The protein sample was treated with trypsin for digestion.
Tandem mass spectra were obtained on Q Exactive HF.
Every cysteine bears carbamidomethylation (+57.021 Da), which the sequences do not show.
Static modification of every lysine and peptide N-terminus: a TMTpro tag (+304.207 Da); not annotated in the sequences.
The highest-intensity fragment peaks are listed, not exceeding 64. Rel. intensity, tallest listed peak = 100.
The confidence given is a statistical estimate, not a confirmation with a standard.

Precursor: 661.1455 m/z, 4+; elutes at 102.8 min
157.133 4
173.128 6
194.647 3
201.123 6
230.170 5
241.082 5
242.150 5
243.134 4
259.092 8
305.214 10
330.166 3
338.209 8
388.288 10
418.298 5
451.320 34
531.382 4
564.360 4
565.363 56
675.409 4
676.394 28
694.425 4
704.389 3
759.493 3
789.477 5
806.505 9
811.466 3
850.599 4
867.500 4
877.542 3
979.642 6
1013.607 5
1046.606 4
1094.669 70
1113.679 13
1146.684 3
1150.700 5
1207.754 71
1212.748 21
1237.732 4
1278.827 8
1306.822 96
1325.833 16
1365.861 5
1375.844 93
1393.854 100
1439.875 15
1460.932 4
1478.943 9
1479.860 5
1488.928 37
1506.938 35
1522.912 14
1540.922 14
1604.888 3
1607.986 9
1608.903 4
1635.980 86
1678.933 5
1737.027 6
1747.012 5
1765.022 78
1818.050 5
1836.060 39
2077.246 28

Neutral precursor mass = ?
In daltons, 2640.553, from (m/z − 1.00728) × 4.

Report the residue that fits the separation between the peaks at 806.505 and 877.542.
The peaks are 71.037 apart, matching alanine (A) with residue mass 71.037.

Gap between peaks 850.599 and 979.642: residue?
The two peaks differ by 129.043; this matches glutamate (E), residue mass 129.043.

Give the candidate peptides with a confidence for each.
1) LKEDLVSLEEALQNK [99%]

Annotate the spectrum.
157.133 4 n/a
173.128 6 SL-CO internal
194.647 3 n/a
201.123 6 SL internal
230.170 5 n/a
241.082 5 EE-H2O internal
242.150 5 LQ internal
243.134 4 LE internal
259.092 8 EE internal
305.214 10 intact tag
330.166 3 SLE internal
338.209 8 n/a
388.288 10 n/a
418.298 5 b1
451.320 34 y1
531.382 4 n/a
564.360 4 n/a
565.363 56 y2
675.409 4 y3-H2O
676.394 28 y3-NH3
694.425 4 n/a
704.389 3 n/a
759.493 3 n/a
789.477 5 y4-NH3
806.505 9 y4
811.466 3 n/a
850.599 4 b2
867.500 4 n/a
877.542 3 y5
979.642 6 b3
1013.607 5 n/a
1046.606 4 n/a
1094.669 70 b4
1113.679 13 n/a
1146.684 3 n/a
1150.700 5 n/a
1207.754 71 b5
1212.748 21 n/a
1237.732 4 n/a
1278.827 8 a6
1306.822 96 b6
1325.833 16 n/a
1365.861 5 a7
1375.844 93 b7-H2O
1393.854 100 b7
1439.875 15 n/a
1460.932 4 n/a
1478.943 9 a8
1479.860 5 n/a
1488.928 37 b8-H2O
1506.938 35 b8
1522.912 14 n/a
1540.922 14 n/a
1604.888 3 n/a
1607.986 9 a9
1608.903 4 n/a
1635.980 86 b9
1678.933 5 n/a
1737.027 6 a10
1747.012 5 b10-H2O
1765.022 78 b10
1818.050 5 b11-H2O
1836.060 39 b11
2077.246 28 n/a

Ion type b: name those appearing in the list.
b1, b2, b3, b4, b5, b6, b7, b8, b9, b10 and b11.

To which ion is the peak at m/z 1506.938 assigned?
The identity of the m/z 1506.938 peak is b8: the first 8 residues (LKEDLVSL), charge 1+.

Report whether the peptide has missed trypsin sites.
1, on the C-terminal side of K2.